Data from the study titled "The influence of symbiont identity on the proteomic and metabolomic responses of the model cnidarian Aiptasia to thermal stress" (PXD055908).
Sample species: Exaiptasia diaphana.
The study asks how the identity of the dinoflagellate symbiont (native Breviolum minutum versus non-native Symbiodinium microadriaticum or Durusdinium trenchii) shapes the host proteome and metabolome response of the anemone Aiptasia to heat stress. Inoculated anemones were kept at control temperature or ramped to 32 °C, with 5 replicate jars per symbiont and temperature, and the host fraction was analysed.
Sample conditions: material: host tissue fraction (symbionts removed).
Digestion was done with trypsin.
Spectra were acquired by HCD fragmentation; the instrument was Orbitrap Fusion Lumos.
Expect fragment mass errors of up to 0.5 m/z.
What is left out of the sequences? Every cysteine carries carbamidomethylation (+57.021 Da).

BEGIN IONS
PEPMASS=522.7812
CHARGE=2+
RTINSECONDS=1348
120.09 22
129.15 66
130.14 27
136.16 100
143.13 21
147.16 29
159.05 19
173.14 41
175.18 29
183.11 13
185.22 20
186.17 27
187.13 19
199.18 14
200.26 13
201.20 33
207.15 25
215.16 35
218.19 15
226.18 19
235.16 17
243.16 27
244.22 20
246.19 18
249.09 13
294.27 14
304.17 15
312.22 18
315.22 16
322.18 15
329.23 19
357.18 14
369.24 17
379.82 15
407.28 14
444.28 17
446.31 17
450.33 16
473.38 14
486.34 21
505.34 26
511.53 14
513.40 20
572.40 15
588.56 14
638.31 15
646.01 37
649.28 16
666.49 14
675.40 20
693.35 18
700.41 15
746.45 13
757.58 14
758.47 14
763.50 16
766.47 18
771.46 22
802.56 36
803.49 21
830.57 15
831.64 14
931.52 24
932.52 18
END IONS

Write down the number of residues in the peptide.
Number of residues: 9.

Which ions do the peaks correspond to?
  147.16 y1 +K
  218.19 y2 +A
  446.31 y4 +VE
  802.56 y7 +NEL
  931.52 y8 +E
  243.16 b2 +IE
  357.18 b3 +N
  486.34 b4 +E
  129.15 y1-H2O
  201.20 y2-NH3
  215.16 a2
  329.23 a3 or y3-H2O
  803.49 y7 M+1
  932.52 y8 M+1

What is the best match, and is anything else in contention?
IENELVEAK
Reliability: 99%

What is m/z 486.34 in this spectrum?
The signal at m/z 486.34 corresponds to b4, namely the first 4 residues (IENE), charge 1+.

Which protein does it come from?
Uncharacterized protein (A0A913WWD4), residues 555 to 563.

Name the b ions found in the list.
b2, b3 and b4.